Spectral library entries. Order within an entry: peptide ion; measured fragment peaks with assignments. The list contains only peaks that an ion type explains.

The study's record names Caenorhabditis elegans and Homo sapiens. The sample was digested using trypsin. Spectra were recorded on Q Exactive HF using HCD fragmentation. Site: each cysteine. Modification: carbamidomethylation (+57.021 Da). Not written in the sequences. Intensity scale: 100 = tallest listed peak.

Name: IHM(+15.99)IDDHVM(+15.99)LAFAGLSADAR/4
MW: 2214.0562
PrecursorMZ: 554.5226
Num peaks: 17
158.0916 8 y_1-NH3
171.1130 10 GL internal
173.1284 13 LS-CO internal
175.1192 17 y_1
201.1234 18 LS internal
246.1561 100 y_2
251.1501 30 b_2
258.1447 10 GLS internal
361.1830 26 y_3
432.2210 21 y_4
439.6935 10 b_7++
489.2286 13 b_8++
519.2520 75 y_5
562.7471 64 b_9++
619.2897 35 b_10++
654.8071 37 b_11++
689.3591 13 y_7
ID confidence: very high, 99%

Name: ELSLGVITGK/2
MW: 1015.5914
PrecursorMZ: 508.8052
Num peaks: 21
72.0815 20 imm. V
74.0609 8 imm. T
84.0451 16 imm. E-H2O
84.0815 15 imm. K-NH3
86.0971 100 imm. L/I
102.0556 12 a_1
129.1024 23 y_1-H2O
130.0864 13 y_1-NH3
147.1129 23 y_1
173.1285 16 LS-CO internal
183.1121 5 LS-H2O internal
201.1235 25 LS internal
204.1345 12 y_2
215.1392 37 a_2
225.1236 7 b_2-H2O
243.1331 8 b_2
305.1822 22 y_3
312.1564 7 b_3-H2O
418.2664 11 y_4
574.3572 22 y_6
774.4737 10 y_8
ID confidence: very high, 99%

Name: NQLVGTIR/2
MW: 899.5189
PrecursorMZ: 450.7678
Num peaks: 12
72.0815 44 imm. V
84.0451 13 imm. Q-NH3
86.0971 100 imm. L/I
87.0561 10 a_1
101.0718 9 imm. Q
158.0932 10 y_1-NH3
175.1191 38 y_1
226.0829 12 b_2-NH3
243.1083 16 b_2
446.2711 18 y_4
545.3419 19 y_5
658.4262 13 y_6
ID confidence: high, 95%